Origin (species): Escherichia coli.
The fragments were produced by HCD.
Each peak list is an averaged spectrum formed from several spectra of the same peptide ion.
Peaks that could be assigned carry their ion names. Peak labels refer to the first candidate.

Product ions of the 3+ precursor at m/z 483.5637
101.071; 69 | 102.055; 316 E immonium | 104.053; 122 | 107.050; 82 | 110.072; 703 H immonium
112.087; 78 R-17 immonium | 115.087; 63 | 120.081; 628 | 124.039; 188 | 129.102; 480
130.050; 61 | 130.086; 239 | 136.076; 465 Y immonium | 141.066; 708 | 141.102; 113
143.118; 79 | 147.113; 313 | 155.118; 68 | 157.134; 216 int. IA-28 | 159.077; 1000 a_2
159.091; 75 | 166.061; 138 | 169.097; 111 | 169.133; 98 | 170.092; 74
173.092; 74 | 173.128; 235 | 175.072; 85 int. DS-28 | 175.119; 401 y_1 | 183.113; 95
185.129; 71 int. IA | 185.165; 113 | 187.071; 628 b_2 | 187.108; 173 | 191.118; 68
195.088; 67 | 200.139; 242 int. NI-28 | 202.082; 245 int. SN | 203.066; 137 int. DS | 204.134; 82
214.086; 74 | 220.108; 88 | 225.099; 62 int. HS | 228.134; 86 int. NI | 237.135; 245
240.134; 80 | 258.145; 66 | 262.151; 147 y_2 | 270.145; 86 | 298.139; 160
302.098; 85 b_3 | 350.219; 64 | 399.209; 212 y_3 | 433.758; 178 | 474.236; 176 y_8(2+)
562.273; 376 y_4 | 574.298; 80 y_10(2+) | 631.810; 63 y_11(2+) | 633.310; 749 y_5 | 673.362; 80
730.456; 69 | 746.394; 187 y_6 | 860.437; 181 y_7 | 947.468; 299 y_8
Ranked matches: {"GEDSLSNIAYHSR": 0.99}
Modifications: none
Elemental formula: C60H93N19O23
Theoretical neutral mass: 1447.6692 Da
Stretches of unproven order: G1-E2, S4-L5